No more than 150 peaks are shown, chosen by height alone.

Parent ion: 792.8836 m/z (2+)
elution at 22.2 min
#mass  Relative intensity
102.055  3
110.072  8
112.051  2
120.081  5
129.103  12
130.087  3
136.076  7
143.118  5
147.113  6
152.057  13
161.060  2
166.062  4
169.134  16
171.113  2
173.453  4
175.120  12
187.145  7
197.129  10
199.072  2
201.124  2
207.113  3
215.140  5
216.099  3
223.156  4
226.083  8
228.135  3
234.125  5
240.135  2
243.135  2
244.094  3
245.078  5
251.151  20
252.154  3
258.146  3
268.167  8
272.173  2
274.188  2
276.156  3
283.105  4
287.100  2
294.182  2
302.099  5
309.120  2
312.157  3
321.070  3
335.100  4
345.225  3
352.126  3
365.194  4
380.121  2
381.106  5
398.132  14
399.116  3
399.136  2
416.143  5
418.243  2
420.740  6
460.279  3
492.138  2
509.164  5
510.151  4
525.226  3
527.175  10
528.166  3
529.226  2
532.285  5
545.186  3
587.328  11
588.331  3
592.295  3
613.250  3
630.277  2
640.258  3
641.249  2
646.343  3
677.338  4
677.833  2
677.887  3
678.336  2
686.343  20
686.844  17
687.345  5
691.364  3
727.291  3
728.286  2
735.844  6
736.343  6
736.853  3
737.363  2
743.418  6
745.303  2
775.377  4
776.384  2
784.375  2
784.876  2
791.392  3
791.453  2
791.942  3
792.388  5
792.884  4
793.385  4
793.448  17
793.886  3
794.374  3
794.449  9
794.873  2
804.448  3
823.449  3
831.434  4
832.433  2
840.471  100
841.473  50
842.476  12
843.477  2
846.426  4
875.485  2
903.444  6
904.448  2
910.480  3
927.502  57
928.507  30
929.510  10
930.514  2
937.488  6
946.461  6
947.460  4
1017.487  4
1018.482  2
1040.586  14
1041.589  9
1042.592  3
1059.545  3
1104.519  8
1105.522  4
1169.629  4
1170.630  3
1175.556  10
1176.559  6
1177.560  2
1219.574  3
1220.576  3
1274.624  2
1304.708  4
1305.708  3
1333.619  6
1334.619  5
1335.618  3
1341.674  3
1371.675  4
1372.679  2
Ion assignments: no ion series assigned
Proposed peptide: no peptide assigned
Measured neutral mass: 1583.753 Da

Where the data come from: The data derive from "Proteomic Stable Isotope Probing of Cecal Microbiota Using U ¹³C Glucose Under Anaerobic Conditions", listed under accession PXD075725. Conditions of this sample: organism: mouse cecal microbiota; treatment: 100% U-13C glucose labelling; medium: deoxygenated M9 medium with 0.3 g/L sodium thioglycolate; setting: anaerobic incubation. Cleaved with trypsin. Spectra were acquired by HCD fragmentation; the instrument was Orbitrap Fusion Lumos.